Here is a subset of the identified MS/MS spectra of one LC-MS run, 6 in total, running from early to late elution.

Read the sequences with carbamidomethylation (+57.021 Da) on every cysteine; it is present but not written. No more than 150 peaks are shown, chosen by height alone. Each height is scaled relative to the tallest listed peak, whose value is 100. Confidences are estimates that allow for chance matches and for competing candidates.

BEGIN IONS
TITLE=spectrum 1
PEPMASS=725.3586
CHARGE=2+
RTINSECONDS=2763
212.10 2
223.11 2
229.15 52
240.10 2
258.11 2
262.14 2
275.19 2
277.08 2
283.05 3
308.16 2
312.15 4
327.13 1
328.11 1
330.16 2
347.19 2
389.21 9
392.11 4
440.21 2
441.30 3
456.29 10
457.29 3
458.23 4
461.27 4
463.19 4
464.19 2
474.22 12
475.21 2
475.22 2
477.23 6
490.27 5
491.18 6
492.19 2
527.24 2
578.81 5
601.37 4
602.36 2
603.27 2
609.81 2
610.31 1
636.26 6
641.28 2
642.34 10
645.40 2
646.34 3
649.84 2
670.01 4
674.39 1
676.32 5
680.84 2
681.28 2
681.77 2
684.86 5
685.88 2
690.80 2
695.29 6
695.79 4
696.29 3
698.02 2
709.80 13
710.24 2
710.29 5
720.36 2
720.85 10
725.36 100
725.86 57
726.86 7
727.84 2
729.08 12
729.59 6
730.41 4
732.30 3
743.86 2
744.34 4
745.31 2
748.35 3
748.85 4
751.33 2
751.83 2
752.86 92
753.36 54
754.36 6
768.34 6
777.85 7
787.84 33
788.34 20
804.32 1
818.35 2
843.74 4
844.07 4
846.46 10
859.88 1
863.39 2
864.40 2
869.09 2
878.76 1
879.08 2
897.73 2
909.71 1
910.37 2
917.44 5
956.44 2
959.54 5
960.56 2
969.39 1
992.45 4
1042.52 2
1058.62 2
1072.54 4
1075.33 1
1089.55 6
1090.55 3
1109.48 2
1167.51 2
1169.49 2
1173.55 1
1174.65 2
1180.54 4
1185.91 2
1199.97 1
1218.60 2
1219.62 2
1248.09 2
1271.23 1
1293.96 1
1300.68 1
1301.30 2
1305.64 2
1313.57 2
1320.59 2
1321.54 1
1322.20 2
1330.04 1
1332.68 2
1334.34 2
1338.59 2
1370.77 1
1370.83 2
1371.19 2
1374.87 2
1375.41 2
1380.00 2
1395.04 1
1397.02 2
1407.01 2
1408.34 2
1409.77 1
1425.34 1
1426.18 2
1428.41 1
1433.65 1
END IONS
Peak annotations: y6 646.34, y8 846.46, y9 959.54, y10 1058.62, b2 277.08, b3 392.11, b4 491.18, y11-NH3²⁺ 578.81, b3-CH4SO 328.11, a4 463.19, precursor²⁺ 725.36, a4 13C 464.19, b4 13C 492.19, precursor²⁺ 13C 725.86
Top hit: M[Oxidation]EDVIISPTATEK
Confidence: fairly confident, 90%
Modified residues: oxidation on M1; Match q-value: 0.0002; Residues whose order the peaks leave open: M1-E2, I6-S7, P8-K13

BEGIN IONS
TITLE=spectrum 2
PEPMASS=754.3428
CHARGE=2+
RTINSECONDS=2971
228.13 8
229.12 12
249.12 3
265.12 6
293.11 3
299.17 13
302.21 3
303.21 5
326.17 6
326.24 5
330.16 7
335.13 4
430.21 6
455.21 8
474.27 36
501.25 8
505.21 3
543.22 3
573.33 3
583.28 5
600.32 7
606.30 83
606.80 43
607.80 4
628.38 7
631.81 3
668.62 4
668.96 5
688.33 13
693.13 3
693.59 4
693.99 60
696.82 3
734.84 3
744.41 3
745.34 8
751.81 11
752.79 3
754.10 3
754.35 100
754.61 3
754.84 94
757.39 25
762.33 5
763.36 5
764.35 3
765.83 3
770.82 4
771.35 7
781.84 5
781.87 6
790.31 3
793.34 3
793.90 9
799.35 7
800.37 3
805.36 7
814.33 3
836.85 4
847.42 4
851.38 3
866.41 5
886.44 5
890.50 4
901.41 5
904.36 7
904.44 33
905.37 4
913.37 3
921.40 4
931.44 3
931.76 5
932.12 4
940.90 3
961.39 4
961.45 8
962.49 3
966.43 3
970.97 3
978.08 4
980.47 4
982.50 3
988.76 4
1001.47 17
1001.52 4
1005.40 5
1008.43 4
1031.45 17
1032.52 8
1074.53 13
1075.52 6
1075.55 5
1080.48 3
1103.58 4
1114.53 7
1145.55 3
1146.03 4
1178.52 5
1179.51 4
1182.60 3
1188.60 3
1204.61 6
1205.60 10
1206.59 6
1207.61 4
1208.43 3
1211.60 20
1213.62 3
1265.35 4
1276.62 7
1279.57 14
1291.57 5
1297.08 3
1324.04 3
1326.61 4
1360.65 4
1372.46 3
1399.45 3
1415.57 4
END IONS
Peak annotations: y5 583.28, y7 799.35, y9 1031.45, y10 1178.52, y11 1279.57, b2 229.12, b3 330.16, b9-H2O 1008.43, precursor-H2O²⁺ 745.34
Top hit: VETFMTESTYSGR
Confidence: fairly confident, 90%
Modified residues: none; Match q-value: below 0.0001; Residues whose order the peaks leave open: V1-E2, M5-T6, E7-S8, T9-R13

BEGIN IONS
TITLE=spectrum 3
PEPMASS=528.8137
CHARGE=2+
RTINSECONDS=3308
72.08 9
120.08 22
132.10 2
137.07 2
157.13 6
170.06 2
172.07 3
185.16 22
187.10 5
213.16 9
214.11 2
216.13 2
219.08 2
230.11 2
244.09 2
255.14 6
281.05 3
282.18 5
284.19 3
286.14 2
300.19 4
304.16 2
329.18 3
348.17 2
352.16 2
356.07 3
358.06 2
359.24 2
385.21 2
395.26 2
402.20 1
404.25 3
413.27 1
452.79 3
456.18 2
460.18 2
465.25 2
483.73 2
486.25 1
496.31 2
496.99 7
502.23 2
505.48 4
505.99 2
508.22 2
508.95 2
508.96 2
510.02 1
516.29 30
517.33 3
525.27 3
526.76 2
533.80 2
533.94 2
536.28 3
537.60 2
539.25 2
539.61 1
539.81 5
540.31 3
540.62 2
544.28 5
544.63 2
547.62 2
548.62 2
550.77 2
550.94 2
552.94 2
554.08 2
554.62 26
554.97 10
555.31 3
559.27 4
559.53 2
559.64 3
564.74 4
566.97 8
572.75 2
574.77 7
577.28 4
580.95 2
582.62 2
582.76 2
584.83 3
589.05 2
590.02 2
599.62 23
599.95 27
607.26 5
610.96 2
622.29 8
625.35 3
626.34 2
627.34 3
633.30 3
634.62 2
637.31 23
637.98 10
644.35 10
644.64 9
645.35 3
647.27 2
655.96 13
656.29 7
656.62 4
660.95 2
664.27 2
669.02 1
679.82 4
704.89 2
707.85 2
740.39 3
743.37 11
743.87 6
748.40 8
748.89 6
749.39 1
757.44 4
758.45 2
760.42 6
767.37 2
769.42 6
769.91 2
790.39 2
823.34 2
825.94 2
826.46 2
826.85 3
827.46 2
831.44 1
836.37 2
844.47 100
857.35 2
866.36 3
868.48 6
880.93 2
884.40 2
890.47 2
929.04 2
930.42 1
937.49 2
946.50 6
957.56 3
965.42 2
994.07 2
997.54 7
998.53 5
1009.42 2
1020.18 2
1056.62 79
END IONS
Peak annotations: y4 516.29, y5 644.35, y6 757.44, y7 844.47, y8 957.56, b2 213.16, b3 300.19, b4 413.27, y2-NH3 255.14, y5-NH3 627.34, y7-H2O 826.46, b3-H2O 282.18, b4-H2O 395.26, a2 185.16, precursor 1056.62, int. SIQ 329.18, y5 13C 645.35
Top hit: VISIQPFPR
Confidence: confident, 99%
Modified residues: none; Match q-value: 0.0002; Residues whose order the peaks leave open: P6-R9

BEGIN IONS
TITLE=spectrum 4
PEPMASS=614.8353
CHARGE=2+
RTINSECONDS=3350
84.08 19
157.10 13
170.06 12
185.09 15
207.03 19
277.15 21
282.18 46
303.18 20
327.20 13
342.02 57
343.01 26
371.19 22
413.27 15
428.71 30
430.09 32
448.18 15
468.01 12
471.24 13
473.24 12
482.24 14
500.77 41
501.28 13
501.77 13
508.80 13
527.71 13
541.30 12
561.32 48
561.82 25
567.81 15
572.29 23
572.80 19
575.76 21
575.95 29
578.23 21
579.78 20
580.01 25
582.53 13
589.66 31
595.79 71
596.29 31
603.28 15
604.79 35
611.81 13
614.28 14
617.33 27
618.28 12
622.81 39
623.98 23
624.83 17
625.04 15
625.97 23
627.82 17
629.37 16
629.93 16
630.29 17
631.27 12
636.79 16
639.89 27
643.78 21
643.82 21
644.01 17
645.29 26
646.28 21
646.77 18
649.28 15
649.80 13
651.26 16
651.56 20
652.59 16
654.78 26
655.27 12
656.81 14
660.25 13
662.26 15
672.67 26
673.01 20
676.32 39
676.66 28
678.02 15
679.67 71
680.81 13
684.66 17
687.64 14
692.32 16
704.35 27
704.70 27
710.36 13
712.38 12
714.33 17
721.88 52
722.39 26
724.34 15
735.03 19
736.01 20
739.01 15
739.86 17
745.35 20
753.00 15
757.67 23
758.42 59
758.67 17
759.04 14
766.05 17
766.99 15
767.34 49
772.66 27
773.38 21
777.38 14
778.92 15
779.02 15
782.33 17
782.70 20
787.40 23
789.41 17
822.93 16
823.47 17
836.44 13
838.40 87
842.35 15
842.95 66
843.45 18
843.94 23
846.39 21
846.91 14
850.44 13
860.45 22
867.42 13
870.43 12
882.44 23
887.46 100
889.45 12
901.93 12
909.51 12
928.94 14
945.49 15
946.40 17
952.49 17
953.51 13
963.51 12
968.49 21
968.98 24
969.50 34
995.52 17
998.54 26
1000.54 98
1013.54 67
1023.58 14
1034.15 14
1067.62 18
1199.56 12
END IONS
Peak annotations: y5 629.37, y6 758.42, y7 887.46, y8 1000.54, y8²⁺ 500.77, b4 471.24, b6 714.33, y7-NH3 870.43, y8²⁺ 13C 501.28
Top hit: DILEENNLIR
Confidence: fairly confident, 90%
Modified residues: none; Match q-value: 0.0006; Residues whose order the peaks leave open: D1-I2, N7-R10

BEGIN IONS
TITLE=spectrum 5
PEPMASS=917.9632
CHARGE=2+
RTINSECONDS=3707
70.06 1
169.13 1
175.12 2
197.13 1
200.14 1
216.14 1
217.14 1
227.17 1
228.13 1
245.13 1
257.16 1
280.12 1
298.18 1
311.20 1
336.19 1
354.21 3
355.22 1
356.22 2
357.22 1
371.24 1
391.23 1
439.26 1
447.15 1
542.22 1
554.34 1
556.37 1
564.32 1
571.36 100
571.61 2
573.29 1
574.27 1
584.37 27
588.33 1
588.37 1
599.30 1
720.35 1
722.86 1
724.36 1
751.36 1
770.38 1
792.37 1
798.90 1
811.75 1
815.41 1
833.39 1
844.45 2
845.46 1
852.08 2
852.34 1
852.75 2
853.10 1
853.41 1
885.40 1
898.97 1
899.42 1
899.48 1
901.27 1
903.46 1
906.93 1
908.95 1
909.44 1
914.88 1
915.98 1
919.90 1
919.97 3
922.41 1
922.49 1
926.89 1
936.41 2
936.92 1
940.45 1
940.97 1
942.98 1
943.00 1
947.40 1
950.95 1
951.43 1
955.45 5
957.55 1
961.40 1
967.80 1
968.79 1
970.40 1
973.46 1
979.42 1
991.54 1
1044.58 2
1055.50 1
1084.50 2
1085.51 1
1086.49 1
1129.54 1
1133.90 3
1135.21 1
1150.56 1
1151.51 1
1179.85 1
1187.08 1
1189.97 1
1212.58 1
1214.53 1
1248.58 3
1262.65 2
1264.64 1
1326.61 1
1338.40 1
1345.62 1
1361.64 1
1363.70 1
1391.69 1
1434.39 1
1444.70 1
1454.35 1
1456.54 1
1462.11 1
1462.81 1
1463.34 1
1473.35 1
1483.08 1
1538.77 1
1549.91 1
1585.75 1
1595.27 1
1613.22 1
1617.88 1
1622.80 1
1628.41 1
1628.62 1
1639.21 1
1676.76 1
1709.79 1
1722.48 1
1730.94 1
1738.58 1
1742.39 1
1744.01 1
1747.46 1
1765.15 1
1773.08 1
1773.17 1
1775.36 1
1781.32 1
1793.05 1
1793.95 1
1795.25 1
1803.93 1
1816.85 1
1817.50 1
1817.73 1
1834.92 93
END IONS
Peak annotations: y1 175.12, y7 844.45, y8 957.55, y9 1044.58, y11 1262.65, y12 1391.69, b6 573.29, b10-H2O 973.46, precursor-H2O²⁺ 908.95, precursor 1834.92, y7 13C 845.46
Top hit: VSSGLESMSIGEQEILR
Confidence: fairly confident, 90%
Modified residues: none; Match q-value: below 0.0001; Residues whose order the peaks leave open: V1-L5, S7-M8, G11-L16

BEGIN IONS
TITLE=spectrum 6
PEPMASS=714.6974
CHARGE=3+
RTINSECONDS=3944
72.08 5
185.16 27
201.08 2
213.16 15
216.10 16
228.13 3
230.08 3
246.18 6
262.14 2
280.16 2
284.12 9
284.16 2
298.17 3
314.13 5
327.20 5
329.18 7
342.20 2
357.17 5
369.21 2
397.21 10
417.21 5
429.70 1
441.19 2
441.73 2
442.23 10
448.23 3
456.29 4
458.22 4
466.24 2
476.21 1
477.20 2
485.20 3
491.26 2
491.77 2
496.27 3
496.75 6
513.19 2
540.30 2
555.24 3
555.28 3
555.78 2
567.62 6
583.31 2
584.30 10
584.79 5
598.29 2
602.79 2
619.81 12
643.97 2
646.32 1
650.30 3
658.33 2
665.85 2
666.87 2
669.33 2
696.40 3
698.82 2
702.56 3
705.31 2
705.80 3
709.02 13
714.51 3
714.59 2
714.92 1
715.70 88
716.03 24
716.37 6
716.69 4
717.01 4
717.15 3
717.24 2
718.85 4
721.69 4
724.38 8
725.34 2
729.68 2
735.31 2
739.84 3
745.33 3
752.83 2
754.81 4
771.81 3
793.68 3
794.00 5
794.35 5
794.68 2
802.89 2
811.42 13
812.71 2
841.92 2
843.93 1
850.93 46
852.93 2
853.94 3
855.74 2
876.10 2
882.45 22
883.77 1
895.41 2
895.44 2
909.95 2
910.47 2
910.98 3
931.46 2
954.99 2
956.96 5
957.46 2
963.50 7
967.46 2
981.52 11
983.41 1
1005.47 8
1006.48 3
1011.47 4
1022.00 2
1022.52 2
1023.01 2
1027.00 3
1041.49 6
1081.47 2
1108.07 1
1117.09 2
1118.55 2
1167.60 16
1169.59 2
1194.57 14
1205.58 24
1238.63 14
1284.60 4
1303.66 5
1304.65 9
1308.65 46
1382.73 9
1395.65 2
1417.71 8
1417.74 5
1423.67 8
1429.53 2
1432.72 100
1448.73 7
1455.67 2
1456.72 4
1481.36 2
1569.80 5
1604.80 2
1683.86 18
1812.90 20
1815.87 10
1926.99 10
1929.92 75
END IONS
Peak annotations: y2 246.18, y4 448.23, y6 650.30, y8²⁺ 429.70, y9 1005.47, y10 1118.55, y11 1205.58, y12 1304.65, y13 1417.74, y16²⁺ 850.93, y17 1815.87, y18 1929.92, y18³⁺ 643.97, y19²⁺ 1022.00, b2 213.16, b3 327.20, b4 442.23, b7 725.34, y16-H2O²⁺ 841.92, y18-NH3²⁺ 956.96, a2 185.16, precursor-NH3³⁺ 709.02, int. PGE 284.12, int. PGEL 397.21, int. PGELV 496.27, int. PGELVS 583.31, y18-NH3²⁺ 13C 957.46, y9 13C 1006.48
Top hit: VINDPGELVSIFHASDSDVK
Confidence: confident, 98%
Modified residues: none; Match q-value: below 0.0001; Residues whose order the peaks leave open: P5-E7, H13-A14, S15-D16, S17-D18, V19-K20
Likely also present: TNLENLFAAGEVASGLHGANR, 3+, precursor 714.36. Ions: b3 329.18, b4 458.22, y7 724.38, y8 811.42, y9 882.45, y10 981.52, y13 1238.63, y15 1456.72, y16 1569.80, y17 1683.86, y18 1812.90

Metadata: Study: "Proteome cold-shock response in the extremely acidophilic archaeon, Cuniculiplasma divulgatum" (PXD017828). The origin of the sample is Cuniculiplasma divulgatum. Recorded for this sample: strain: S5 (JCM 30642T); material: cells; medium: modified DSMZ medium 88. Proteolysis was carried out with trypsin.